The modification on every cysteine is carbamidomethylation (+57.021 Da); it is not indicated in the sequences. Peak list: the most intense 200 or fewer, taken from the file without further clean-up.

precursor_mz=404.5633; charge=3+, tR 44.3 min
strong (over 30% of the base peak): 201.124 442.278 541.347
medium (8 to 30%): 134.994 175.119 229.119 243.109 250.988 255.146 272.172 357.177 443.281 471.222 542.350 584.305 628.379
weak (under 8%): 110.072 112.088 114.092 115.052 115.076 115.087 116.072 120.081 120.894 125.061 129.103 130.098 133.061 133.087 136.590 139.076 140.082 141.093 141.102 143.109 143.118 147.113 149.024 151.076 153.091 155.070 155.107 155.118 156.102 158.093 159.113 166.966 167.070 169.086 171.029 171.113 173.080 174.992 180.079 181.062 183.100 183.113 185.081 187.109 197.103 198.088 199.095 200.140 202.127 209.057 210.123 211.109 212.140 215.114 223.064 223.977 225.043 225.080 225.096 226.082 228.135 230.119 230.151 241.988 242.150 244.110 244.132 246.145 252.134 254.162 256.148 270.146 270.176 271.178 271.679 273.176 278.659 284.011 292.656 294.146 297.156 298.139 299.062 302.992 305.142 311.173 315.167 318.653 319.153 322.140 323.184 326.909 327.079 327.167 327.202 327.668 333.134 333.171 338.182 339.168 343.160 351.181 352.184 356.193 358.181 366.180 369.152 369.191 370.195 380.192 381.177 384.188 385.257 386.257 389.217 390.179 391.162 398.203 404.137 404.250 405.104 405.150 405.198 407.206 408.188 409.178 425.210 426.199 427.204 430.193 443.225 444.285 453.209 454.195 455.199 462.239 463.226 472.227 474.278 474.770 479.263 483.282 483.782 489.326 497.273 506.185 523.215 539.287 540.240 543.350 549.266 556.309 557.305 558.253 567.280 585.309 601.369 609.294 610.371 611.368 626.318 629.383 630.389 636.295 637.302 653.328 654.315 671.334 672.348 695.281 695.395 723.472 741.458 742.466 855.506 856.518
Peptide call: DIQNLSVGLPR
Conf.: 99%
Monoisotopic mass: 1210.6670 Da | Mass error: +0.9 ppm | Explained intensity: 71% | Precursor neutral mass: 1210.668 Da | Order taken from the database: D1-I2
Matched peaks:
R-17 immonium: 112.088
y2(2+): 136.590
int(GL-28): 143.118
y1-17: 158.093
int(SV-28): 159.113
int(GL): 171.113
y1: 175.119
int(SV): 187.109
int(NL-28): 200.140
a2: 201.124
a2+i: 202.127
b2-18: 211.109
int(QN-28): 215.114
int(NL): 228.135
b2: 229.119
int(IQ): 242.150
int(QN): 243.109
int(QN)+i: 244.110
int(SVG): 244.132
y2-18: 254.162
y2-17: 255.146
y2-17+i: 256.148
y5(2+): 271.178
y5(2+)+i: 271.679
y2: 272.172
y2+i: 273.176
int(NLS-18): 297.156
int(NLS): 315.167
b3-18: 339.168
int(IQN): 356.193
b3: 357.177
b3+i: 358.181
y3: 385.257
y3+i: 386.257
y4: 442.278
a4: 443.225
y4+i: 443.281
y4+2i: 444.285
b4-18: 453.209
b4-17: 454.195
b4-17+i: 455.199
b4: 471.222
b4+i: 472.227
y9-18(2+): 483.282
y9-18(2+)+i: 483.782
y5: 541.347
y5+i: 542.350
y5+2i: 543.350
a5: 556.309
b5-17: 567.280
b5: 584.305
b5+i: 585.309
y6-18: 610.371
y6: 628.379
y6+i: 629.383
y6+2i: 630.389
b6-18: 653.328
b6-17: 654.315
b6: 671.334
y7: 741.458
y7+i: 742.466
y8: 855.506

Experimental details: The sample is from Homo sapiens. Digestion was done with trypsin. Fragmentation by HCD.